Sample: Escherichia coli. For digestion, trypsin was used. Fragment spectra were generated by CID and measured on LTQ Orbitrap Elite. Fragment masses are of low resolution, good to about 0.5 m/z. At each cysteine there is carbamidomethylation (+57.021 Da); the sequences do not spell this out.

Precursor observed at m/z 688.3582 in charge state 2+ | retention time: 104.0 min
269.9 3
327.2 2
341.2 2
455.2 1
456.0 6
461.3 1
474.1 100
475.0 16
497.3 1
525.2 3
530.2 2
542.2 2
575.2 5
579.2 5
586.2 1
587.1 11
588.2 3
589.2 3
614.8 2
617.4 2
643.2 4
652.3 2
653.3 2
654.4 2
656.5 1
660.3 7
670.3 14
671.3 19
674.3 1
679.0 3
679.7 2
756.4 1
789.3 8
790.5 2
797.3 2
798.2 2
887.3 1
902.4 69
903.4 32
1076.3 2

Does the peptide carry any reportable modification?
No, none to report.

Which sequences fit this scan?
WIAHAPLLPGDGE - 99%

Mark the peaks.
456.0: y5-H2O, 474.1: y5, 475.0: y5 13C, 579.2: b5, 587.1: y6, 588.2: y6 13C, 614.8: b12^2+, 789.3: b7, 790.5: b7 13C, 902.4: b8, 903.4: b8 13C